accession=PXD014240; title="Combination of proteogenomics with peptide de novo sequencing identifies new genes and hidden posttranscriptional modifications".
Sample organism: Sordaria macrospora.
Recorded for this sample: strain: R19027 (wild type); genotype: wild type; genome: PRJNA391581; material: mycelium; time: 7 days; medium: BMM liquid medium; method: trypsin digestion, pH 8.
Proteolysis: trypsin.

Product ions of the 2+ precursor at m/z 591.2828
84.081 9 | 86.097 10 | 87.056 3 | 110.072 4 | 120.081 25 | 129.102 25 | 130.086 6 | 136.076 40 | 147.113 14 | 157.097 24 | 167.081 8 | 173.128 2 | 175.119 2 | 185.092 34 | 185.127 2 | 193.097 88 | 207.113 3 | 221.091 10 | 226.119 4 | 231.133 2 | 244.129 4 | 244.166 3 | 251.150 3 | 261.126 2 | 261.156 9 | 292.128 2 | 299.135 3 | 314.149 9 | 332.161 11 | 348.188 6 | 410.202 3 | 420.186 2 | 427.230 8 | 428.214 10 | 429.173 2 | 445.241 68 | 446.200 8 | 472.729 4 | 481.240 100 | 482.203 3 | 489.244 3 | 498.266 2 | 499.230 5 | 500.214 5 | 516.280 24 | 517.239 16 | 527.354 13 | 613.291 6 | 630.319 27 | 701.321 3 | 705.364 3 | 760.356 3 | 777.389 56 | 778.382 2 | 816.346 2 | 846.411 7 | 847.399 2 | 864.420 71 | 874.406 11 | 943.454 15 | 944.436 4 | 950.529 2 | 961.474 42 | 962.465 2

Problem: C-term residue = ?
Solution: It is lysine (K).

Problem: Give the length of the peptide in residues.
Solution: Residues: 11.

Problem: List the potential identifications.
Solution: GYPSFNAPSNK
Match confidence: 0.99

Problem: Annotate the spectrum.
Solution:
mz,ion
84.081,K-NH3 immonium
87.056,N immonium
120.081,F immonium
129.102,y1-H2O
130.086,y1-NH3
136.076,Y immonium
147.113,y1
157.097,PS-CO internal
167.081,PS-H2O internal
185.092,PS internal
193.097,a2
221.091,b2
244.129,y2-NH3
261.156,y2
299.135,PSN internal
314.149,PSF-H2O internal
332.161,PSF internal
348.188,y3
420.186,SFNA internal
427.230,y4-H2O
428.214,y4-NH3
445.241,y4
472.729,y9-NH3²⁺
481.240,y9²⁺
498.266,y5-H2O
516.280,y5
517.239,PSFNA internal
613.291,y6-NH3
630.319,y6
760.356,y7-NH3
777.389,y7
846.411,y8-H2O
847.399,y8-NH3
864.420,y8
943.454,y9-H2O
961.474,y9

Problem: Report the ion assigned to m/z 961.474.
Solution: The peak at m/z 961.474 comes from y9, that is, the last 9 residues (PSFNAPSNK), charge 1+.